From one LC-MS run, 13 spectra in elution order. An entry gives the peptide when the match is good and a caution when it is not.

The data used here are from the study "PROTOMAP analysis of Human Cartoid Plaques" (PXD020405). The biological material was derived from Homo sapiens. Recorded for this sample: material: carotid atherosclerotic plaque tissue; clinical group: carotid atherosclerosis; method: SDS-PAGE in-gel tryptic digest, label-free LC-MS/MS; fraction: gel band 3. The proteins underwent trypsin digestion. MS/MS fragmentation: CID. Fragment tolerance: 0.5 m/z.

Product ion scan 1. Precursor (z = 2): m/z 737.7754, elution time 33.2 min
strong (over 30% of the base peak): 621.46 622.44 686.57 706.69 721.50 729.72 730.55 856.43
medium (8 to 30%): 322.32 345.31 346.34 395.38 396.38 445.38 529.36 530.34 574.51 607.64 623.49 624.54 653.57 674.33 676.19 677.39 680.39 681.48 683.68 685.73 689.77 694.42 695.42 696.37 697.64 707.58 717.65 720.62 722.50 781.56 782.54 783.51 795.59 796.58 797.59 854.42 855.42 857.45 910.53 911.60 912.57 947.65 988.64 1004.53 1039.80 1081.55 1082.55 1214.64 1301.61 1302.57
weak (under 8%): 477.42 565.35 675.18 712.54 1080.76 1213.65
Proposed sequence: M[Oxidation]DC[Propionamide]QEC[Carbamidomethyl]PEGYR [0.30]; else something else [0.70]
Peak labels:
- 395.38: y3
- 565.35: b4
- 621.46: y5
- 677.39: b5-NH3
- 694.42: b5
- 729.72: prec-NH3++
- 781.56: y6
- 854.42: b6
- 910.53: y7

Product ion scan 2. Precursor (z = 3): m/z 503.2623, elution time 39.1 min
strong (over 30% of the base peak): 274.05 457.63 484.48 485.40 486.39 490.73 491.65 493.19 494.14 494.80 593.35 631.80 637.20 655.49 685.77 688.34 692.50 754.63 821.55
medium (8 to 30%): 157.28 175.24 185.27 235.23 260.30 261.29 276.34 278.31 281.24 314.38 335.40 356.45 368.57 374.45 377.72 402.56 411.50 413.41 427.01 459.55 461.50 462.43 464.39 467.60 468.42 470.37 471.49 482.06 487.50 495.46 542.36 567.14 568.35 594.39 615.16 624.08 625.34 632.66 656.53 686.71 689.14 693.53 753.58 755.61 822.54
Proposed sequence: HPAGVYQ[Deamidated]VSGLHNK [0.80]; else HPAGVYQVSGLHNK via the M+1 peak [0.15]
Deamidation and a 13C precursor both add about 1 Da.
Peak labels (best match):
- 235.23: b2
- 278.31: a3
- 377.72: b7++ or y7++
- 462.43: b5
- 568.35: y5
- 625.34: b6
- 655.49: y6
- 656.53: y6 iso1
- 685.77: y13++
- 754.63: y7 or b7

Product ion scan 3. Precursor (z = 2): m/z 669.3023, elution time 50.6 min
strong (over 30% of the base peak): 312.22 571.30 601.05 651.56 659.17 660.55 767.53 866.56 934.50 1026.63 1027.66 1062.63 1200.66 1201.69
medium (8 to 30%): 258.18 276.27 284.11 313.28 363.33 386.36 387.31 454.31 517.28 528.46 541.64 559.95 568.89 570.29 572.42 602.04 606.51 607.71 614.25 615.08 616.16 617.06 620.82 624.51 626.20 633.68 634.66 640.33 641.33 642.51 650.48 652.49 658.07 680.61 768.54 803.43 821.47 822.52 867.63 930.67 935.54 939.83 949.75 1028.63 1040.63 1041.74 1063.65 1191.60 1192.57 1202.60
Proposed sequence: HC[Propionamide]C[Carbamidomethyl]VSYLQEK [0.90]
Peak labels:
- 276.27: y2
- 312.22: b2
- 454.31: b3-H2O
- 517.28: y4
- 571.30: b4
- 572.42: b4 iso1
- 601.05: y9++
- 640.33: b5-H2O
- 641.33: b5-H2O iso1
- 660.55: prec-H2O++
- 680.61: y5
- 767.53: y6
- 768.54: y6 iso1
- 803.43: b6-H2O
- 821.47: b6
- 822.52: b6 iso1
- 866.56: y7
- 867.63: y7 iso1
- 934.50: b7
- 935.54: b7 iso1
- 1026.63: y8
- 1027.66: y8 iso1
- 1062.63: b8
- 1063.65: b8 iso1
- 1191.60: b9
- 1192.57: b9 iso1
- 1200.66: y9
- 1201.69: y9 iso1

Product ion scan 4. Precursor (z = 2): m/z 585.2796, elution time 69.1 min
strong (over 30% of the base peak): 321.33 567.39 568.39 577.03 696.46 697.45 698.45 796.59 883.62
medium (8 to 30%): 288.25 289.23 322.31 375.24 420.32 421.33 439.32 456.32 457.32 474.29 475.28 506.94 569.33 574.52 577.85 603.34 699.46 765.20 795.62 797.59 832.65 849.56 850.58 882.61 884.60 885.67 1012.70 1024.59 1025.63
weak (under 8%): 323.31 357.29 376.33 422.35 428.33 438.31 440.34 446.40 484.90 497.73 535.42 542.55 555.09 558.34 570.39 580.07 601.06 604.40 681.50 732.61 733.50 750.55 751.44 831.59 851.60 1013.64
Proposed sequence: TGESVEFVC[Propionamide]K [0.75]; else something else [0.25]
Peak labels:
- 288.25: b3
- 321.33: y2
- 357.29: b4-H2O
- 375.24: b4
- 420.32: y3
- 446.40: a5
- 456.32: b5-H2O
- 474.29: b5
- 567.39: y4
- 603.34: b6
- 696.46: y5
- 750.55: b7
- 795.62: y6
- 831.59: b8-H2O
- 849.56: b8
- 882.61: y7

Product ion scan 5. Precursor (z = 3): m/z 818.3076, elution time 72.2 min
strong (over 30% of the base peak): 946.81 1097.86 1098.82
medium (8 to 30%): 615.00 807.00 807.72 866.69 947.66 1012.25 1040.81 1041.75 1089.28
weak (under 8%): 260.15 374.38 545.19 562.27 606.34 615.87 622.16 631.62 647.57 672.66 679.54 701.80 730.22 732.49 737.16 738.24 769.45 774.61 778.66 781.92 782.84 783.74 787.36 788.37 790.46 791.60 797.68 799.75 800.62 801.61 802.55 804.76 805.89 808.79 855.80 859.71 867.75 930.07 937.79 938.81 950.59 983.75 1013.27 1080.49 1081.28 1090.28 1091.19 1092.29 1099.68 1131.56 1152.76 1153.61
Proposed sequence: C[Carbamidomethyl]VNGMC[Carbamidomethyl]VC[Propionamide]DDGYTGEDC[Carbamidomethyl]RDR [0.40]; else something else [0.60]
Peak labels:
- 260.15: b2
- 562.27: b5
- 606.34: y4
- 615.00: y10++
- 807.72: y13-H2O++
- 866.69: y14++ or b15++
- 946.81: y15++
- 1012.25: y16++
- 1040.81: y17++
- 1097.86: y18++

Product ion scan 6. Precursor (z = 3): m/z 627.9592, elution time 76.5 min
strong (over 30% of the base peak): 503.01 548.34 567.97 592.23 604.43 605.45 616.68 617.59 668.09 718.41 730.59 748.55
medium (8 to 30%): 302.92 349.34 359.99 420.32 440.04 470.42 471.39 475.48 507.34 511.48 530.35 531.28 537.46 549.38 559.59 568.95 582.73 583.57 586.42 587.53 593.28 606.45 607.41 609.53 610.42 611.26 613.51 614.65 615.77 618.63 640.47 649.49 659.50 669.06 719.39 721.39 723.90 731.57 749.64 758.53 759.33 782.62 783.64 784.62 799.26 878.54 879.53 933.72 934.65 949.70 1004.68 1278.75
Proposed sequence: SPYTVTVGQAC[Carbamidomethyl]NPSAC[Propionamide]R [0.70]; else something else [0.30]
Peak labels:
- 302.92: y5++
- 349.34: y2
- 359.99: y6++
- 420.32: y3
- 440.04: y7++
- 475.48: y8++
- 503.01: b10++
- 507.34: y4
- 530.35: b5-H2O or y9-H2O++
- 548.34: b5
- 549.38: b5 iso1
- 567.97: y10++
- 586.42: y5-H2O
- 604.43: y5
- 605.45: y5 iso1
- 649.49: b6
- 668.09: y12++
- 718.41: y6
- 719.39: y6 iso1
- 730.59: b7-H2O
- 748.55: b7
- 749.64: b7 iso1
- 758.53: b15-H2O++
- 878.54: y7
- 879.53: y7 iso1
- 933.72: b9
- 934.65: b9 iso1
- 1004.68: b10
- 1278.75: b12

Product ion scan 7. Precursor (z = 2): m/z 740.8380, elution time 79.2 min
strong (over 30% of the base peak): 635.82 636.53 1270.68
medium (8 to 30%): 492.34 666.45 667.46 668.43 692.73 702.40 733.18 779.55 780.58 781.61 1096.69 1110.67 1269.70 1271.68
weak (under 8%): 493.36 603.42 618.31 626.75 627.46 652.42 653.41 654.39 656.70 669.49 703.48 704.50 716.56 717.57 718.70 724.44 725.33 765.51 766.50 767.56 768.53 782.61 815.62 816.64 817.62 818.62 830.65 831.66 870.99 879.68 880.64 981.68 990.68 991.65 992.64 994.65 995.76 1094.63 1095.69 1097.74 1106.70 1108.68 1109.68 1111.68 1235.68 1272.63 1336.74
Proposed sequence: VLC[Carbamidomethyl]DDVIC[Propionamide]DETK [0.25]; else something else [0.75]
Peak labels:
- 492.34: y4
- 603.42: b5
- 666.45: y5
- 702.40: b6
- 779.55: y6
- 815.62: b7
- 1108.68: y9

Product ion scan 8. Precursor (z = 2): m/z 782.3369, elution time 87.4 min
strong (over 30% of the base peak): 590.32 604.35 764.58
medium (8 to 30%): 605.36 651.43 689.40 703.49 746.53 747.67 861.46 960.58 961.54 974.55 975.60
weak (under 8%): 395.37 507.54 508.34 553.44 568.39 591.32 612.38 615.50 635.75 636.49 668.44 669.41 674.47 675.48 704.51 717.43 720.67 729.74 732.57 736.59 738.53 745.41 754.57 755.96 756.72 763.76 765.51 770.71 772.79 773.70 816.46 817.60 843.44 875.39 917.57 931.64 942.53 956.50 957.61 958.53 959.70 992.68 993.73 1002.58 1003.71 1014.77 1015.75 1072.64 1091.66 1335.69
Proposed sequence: DIDEC[Propionamide]DIVPDAC[Carbamidomethyl]K [0.40]; else something else [0.60]
Peak labels:
- 590.32: y5
- 591.32: y5 iso1
- 689.40: y6
- 875.39: b7
- 917.57: y8
- 956.50: b8-H2O
- 974.55: b8
- 975.60: b8 iso1
- 1091.66: y9
- 1335.69: y11

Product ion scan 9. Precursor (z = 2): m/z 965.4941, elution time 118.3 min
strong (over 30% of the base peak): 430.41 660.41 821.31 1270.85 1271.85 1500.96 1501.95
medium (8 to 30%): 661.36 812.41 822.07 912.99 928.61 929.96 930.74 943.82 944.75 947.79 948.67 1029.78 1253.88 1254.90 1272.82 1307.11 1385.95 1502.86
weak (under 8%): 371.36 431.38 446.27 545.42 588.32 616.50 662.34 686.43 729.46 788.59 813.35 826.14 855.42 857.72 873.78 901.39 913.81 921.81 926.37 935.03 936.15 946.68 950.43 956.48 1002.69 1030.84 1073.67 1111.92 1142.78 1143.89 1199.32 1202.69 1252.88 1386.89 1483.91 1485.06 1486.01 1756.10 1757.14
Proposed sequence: C[Propionamide]DRVDQLTAQLADLAAR [0.65]; else something else [0.35]
Peak labels:
- 430.41: y4
- 431.38: y4 iso1
- 446.27: b3
- 616.50: y6
- 660.41: b5
- 661.36: b5 iso1
- 729.46: y7
- 788.59: b6
- 821.31: y15++
- 857.72: y8
- 901.39: b7
- 928.61: y9
- 1002.69: b8
- 1029.78: y10
- 1030.84: y10 iso1
- 1073.67: b9
- 1142.78: y11
- 1143.89: y11 iso1
- 1252.88: y12-H2O
- 1253.88: y12-NH3
- 1254.90: y12-NH3 iso1
- 1270.85: y12
- 1271.85: y12 iso1
- 1385.95: y13 or b12
- 1483.91: b13-NH3
- 1485.06: y14
- 1486.01: y14 iso1
- 1500.96: b13
- 1501.95: b13 iso1

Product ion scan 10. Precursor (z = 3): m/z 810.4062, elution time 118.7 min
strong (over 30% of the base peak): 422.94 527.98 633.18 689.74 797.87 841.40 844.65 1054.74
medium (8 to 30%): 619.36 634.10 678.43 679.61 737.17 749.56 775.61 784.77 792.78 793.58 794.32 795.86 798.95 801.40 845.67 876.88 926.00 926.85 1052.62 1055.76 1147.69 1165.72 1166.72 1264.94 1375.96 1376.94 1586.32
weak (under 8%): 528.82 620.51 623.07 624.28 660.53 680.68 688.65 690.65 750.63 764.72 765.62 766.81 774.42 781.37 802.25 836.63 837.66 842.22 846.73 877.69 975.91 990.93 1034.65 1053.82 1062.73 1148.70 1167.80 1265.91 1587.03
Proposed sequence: SEFSQVASN[Deamidated]TIPLPLPQPNTC[Carbamidomethyl]K [0.85]; else something else [0.15]
Peak labels:
- 422.94: y7++
- 527.98: y9++
- 619.36: y5
- 620.51: y5 iso1
- 623.07: b12-H2O++
- 633.18: y11++
- 660.53: b6-H2O
- 678.43: b6
- 688.65: b13++
- 689.74: y12++
- 737.17: b14++
- 749.56: b7
- 750.63: b7 iso1
- 784.77: b15-H2O++
- 793.58: b15++
- 797.87: y14++
- 836.63: b8
- 841.40: y15++
- 844.65: y7
- 845.67: y7 iso1
- 876.88: y16++
- 926.00: y17++
- 1034.65: b10-H2O
- 1052.62: b10
- 1054.74: y9
- 1055.76: y9 iso1
- 1147.69: b11-H2O
- 1165.72: b11
- 1166.72: b11 iso1
- 1264.94: y11
- 1265.91: y11 iso1
- 1375.96: b13
- 1376.94: b13 iso1

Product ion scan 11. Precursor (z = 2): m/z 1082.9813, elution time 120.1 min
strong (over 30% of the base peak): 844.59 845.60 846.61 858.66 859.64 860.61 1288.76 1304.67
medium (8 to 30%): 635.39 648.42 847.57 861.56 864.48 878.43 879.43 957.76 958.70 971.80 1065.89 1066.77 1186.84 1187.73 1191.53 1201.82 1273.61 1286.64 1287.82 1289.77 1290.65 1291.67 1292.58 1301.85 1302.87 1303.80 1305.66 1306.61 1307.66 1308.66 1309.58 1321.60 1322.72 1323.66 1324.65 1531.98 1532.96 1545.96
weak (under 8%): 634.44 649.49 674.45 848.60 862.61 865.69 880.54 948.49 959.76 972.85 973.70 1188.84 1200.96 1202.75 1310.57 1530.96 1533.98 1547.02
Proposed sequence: no peptide assigned

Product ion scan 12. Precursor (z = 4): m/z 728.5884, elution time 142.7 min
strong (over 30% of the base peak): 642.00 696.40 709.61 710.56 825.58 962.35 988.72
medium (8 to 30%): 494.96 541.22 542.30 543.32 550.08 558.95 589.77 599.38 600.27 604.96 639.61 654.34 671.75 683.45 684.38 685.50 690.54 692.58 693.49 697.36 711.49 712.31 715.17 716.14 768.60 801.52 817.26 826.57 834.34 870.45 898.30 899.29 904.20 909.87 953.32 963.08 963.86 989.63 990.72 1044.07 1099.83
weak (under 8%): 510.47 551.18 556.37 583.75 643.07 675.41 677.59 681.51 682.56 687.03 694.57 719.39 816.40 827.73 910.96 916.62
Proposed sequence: SPPEISHGVVAHMSDSYQYGEEVTYK via the M+1 peak [0.85]; else something else [0.15]
Peak labels:
- 494.96: y8++
- 510.47: y4
- 558.95: y9++
- 642.00: b18+++
- 671.75: b13++
- 696.40: b19+++
- 816.40: b16++
- 825.58: y7
- 826.57: y7 iso1
- 834.34: y22+++ or b23+++
- 898.30: b17++
- 962.35: b18++
- 988.72: y8
- 989.63: y8 iso1

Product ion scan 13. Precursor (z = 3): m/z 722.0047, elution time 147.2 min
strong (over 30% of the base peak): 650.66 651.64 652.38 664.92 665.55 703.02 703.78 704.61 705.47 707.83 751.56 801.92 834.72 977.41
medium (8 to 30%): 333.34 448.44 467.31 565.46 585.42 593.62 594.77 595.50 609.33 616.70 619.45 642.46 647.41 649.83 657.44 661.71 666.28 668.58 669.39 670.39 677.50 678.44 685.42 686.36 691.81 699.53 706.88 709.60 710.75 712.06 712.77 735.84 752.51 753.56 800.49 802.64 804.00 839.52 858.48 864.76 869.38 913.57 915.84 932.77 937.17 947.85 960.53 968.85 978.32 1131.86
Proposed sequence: AVYTC[Carbamidomethyl]N[Deamidated]EGYQLLGEINYR [0.80]; else AVYTC[Carbamidomethyl]NEGYQ[Deamidated]LLGEINYR [0.05]; else something else [0.15]
Same sequence; the site is what is uncertain.
Peak labels (best match):
- 565.46: y4
- 595.50: b5
- 650.66: b11++
- 677.50: y5-NH3
- 751.56: y6
- 752.51: y6 iso1
- 800.49: b14++
- 839.52: b7
- 864.76: y7
- 977.41: y8
- 978.32: y8 iso1